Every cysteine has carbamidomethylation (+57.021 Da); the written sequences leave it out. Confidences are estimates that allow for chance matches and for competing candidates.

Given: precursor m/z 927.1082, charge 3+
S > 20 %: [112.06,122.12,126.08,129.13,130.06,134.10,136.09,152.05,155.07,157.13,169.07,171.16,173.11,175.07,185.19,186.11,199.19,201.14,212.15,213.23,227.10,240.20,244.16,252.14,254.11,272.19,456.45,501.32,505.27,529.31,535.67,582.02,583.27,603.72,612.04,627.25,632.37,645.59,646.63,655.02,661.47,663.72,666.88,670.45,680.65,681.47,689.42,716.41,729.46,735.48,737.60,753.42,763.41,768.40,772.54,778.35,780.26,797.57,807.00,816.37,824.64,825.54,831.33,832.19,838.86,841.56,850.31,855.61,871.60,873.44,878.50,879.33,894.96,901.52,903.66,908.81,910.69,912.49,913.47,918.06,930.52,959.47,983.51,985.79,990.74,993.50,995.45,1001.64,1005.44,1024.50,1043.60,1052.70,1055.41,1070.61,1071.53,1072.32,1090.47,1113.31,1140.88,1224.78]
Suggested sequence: RPPPGPAPAAASPGPPPPAS(+79.97)PPGAPAS(+79.97)PR
Estimated confidence: 0.99
Modified residues: phosphorylation on S20 and phosphorylation on S27; Elemental formula: C118H185N35O39P2; Error: -0.6 ppm; Matched intensity: 23%; Backbone bonds with an ion: 12 of 28; Taxon: Homo sapiens; Neutral mass: 2778.303 Da; Order not fixed by the main ion series: R1-P2, P3-G5, P6-P8, P13-G14, P16-P22, G23-S27
Ion assignments:
175.07	y1
272.19	y2
735.48	y7
778.35	y15++
855.61	y17++
1005.44	y21++
254.11	b2
505.27	b5
841.56	b9
912.49	b10
983.51	b11
1070.61	b12
1224.78	b14
661.47	b15++
157.13	y1-H2O
129.13	a1
807.00	y16++ or b18++
1071.53	b12 isotope

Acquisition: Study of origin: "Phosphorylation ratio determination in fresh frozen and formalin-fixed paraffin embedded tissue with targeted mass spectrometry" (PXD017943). This one is from Homo sapiens. Sample details: material: formalin-fixed paraffin-embedded brain tissue; clinical group: normal brain. Instrument = Orbitrap Fusion Lumos. MS2 resolution: low (0.5 m/z tolerance).